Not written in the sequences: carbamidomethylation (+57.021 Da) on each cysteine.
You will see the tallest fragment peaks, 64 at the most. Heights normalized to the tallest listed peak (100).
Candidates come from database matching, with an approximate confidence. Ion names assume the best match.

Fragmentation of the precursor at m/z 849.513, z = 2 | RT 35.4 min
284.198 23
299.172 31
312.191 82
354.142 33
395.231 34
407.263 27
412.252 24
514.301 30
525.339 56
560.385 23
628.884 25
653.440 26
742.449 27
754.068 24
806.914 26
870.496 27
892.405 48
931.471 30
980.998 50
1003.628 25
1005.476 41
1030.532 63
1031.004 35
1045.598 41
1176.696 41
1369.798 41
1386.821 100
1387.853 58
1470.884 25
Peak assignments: {"y3+ +PVP": 312.191, "y10+": 1045.598, "y14+": 1470.884, "b3+ +QVA": 299.172, "b4+ +L": 412.252, "b5+ +L": 525.339, "b6+ +K": 653.440, "b11+": 1176.696, "b13+ +PL": 1386.821, "b14++ +P": 742.449, "y4-H2O+": 407.263, "b4-NH3+": 395.231, "b13-NH3+": 1369.798, "int(VAL)": 284.198}
Possible sequences: {"QVALLKPPTVEPLPVP": 0.99}
Chemical formula: C81H136N18O21
Theoretical neutral mass: 1697.0127 Da
Observed mass: 1697.011 Da
Specificity: one end was not made by the enzyme

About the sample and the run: Sampled organism(s): Myxococcus xanthus DK 1622. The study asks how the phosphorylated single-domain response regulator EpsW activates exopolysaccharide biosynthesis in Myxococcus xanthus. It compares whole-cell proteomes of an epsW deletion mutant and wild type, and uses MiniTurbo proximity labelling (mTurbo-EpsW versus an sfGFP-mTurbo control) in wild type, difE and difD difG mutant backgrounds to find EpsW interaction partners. The sample: strain: DK1622 background; material: cells. Digestion was done with trypsin. Precursors were fragmented using HCD; instrument: Orbitrap Exploris 480.